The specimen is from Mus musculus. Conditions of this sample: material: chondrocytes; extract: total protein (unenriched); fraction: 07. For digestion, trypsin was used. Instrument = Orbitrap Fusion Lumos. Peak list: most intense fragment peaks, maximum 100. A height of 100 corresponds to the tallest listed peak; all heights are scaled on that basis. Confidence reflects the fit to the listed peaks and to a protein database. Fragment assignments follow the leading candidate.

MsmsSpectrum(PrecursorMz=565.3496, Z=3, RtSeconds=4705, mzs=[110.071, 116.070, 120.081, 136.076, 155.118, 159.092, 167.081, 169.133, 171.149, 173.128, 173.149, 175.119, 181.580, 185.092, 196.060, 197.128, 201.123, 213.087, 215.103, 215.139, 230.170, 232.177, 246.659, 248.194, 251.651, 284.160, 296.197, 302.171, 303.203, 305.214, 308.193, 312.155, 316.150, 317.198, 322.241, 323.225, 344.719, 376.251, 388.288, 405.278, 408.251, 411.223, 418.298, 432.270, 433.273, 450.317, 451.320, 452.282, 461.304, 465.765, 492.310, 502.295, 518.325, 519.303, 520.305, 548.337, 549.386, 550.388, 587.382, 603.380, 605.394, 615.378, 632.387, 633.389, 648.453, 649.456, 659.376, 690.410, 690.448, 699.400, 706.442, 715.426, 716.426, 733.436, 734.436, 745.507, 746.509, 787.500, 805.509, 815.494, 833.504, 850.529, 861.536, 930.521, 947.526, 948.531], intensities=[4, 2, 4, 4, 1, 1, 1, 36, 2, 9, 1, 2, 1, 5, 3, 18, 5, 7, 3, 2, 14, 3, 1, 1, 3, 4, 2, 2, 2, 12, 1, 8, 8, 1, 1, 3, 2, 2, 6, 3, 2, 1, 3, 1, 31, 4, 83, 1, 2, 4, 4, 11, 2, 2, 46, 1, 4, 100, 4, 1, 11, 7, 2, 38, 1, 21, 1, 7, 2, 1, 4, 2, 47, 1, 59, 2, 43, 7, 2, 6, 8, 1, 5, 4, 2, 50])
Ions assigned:
m/z 169.133: internal PV-CO
m/z 173.128: internal SL-CO
m/z 185.092: internal DP-CO
m/z 197.128: internal PV
m/z 201.123: internal SL
m/z 213.087: internal DP
m/z 215.103: internal VD
m/z 215.139: internal LT
m/z 284.160: internal SLT-H2O
m/z 296.197: internal PVV
m/z 302.171: internal SLT
m/z 305.214: cleaved tag
m/z 312.155: internal VDP
m/z 316.150: internal TVD
m/z 405.278: a(1)
m/z 411.223: internal VDPV
m/z 433.273: b(1)
m/z 451.320: y(1)
m/z 492.310: a(2)
m/z 502.295: b(2)-H2O
m/z 520.305: b(2)
m/z 550.388: y(2)
m/z 605.394: a(3)
m/z 615.378: b(3)-H2O
m/z 633.389: b(3)
m/z 649.456: y(3)
m/z 706.442: a(4)
m/z 716.426: b(4)-H2O
m/z 734.436: b(4)
m/z 746.509: y(4)
m/z 805.509: a(5)
m/z 815.494: b(5)-H2O
m/z 833.504: b(5)
m/z 861.536: y(5)
m/z 930.521: b(6)-H2O
m/z 948.531: b(6)
Sequence: [TMTpro]-QSLTVDPVVK[TMTpro]
Match confidence: 0.99
Modified residues: a TMTpro tag on the N-terminus and a TMTpro tag on K10
Chemical formula: C64[13C]14H134N14[15N]4O22
Monoisotopic mass: 1693.0271 Da
Precursor mass error: -0.1 ppm
Backbone bonds with an ion: 9 of 9
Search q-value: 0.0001
Organism: Mus musculus
Residues the ladder does not order: none